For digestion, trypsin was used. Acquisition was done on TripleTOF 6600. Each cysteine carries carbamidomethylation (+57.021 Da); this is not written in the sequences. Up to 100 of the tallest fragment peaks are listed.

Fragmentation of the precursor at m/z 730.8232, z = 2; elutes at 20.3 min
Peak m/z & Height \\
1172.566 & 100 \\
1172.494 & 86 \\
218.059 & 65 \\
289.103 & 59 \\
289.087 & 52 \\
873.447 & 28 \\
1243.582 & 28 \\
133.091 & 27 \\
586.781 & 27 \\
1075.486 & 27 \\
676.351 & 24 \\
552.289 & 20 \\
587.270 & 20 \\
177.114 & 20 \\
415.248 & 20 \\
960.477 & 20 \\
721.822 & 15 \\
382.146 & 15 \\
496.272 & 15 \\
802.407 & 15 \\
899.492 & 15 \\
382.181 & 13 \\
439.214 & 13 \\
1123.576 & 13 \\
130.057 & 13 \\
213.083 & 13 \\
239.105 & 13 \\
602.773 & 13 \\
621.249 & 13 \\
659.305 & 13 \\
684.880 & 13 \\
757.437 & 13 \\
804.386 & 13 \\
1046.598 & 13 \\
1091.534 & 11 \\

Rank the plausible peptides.
CGAPDSASYLYEK
Match confidence: confident, 99%
Alternatives: none close

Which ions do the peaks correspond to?
b2: 218.06
b3: 289.10
y3: 439.21
y4: 552.29
y10^2+: 586.78
PDSASY internal: 621.25
parent-H2O^2+: 721.82
y6: 802.41
y7: 873.45
y8: 960.48
y9: 1075.49
y10: 1172.57
y11: 1243.58

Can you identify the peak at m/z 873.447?
The ion at m/z 873.447 is y7, corresponding to the last 7 residues (ASYLYEK), charge 1+.

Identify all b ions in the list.
b2 and b3.